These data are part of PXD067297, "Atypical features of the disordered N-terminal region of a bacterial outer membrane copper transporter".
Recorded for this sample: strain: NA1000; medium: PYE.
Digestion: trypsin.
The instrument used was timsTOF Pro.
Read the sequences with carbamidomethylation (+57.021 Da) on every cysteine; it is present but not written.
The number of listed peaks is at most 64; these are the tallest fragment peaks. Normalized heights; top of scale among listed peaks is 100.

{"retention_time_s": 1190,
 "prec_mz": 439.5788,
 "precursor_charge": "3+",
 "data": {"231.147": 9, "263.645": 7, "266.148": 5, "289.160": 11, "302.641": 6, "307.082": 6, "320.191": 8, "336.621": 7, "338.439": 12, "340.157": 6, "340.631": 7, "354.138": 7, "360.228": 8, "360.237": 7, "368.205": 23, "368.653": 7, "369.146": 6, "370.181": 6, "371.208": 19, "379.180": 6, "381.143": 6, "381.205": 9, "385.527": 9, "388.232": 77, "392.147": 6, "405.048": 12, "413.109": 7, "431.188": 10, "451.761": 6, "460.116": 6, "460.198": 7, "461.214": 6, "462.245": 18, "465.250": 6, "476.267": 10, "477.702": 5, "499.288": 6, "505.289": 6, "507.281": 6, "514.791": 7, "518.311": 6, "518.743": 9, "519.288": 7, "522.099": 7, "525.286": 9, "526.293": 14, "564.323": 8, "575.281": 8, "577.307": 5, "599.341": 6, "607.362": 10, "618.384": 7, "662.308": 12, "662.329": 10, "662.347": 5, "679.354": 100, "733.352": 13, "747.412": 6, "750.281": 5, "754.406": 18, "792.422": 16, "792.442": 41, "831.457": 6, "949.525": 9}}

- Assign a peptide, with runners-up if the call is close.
  RPNPVDLHVGGR [secure]

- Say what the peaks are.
  679.35 b6 | 388.23 y4 | 792.44 b7 | 368.21 b3 | 371.21 y4-NH3 | 289.16 y3 | 662.33 b6-NH3 | 949.53 y9 | 525.29 y5 | 564.32 b5 | 514.79 b9 2+ | 465.25 b4

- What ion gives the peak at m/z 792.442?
  At m/z 792.442 the ion is b7, which denotes the first 7 residues (RPNPVDL), charge 1+.

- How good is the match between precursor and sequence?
  The deviation from the calculated m/z of 439.5776 is +2.8 ppm.